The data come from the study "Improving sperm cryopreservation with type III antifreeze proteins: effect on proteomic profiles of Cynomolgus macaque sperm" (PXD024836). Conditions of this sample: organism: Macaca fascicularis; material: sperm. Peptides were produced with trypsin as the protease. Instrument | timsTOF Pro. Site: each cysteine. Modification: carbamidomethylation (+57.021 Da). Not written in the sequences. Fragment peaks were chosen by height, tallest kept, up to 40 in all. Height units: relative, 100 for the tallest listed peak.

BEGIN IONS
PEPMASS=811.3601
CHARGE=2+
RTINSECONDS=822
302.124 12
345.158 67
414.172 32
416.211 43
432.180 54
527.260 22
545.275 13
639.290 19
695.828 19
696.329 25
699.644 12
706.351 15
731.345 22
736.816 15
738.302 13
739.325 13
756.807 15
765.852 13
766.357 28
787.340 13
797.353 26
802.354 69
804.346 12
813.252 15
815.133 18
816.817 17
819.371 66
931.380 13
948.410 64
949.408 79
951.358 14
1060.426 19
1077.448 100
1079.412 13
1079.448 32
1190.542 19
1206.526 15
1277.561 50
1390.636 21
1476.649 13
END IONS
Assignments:
* 1077.448 = y9
* 802.354 = precursor-H2O^2
* 345.158 = b3
* 819.371 = y7
* 948.410 = y8
* 432.180 = b4
* 1277.561 = y11
* 416.211 = y4
* 414.172 = b4-H2O
* 696.329 = y12^2+i
* 527.260 = b5-H2O
* 731.345 = y13^2
* 1390.636 = y12
* 695.828 = y12^2
* 639.290 = y11^2
* 1060.426 = y9-NH3
* 1190.542 = y10
* 1206.526 = b10
* 738.302 = b13^2
* 931.380 = y8-NH3
* 545.275 = b5
Proposed sequence: CALSIEESCRPGDK
Posterior probability: 99%
Runners-up: none in contention
PTMs: only the fixed ones
Elemental formula: C64H108N20O25S2
Calculated monoisotopic mass: 1620.7236 Da
Precursor mass error: -11.1 ppm
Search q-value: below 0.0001
Observed mass: 1620.706 Da
Cleavage: one end was not made by the enzyme
Order not fixed by the main ion series: S8-R10, P11-D13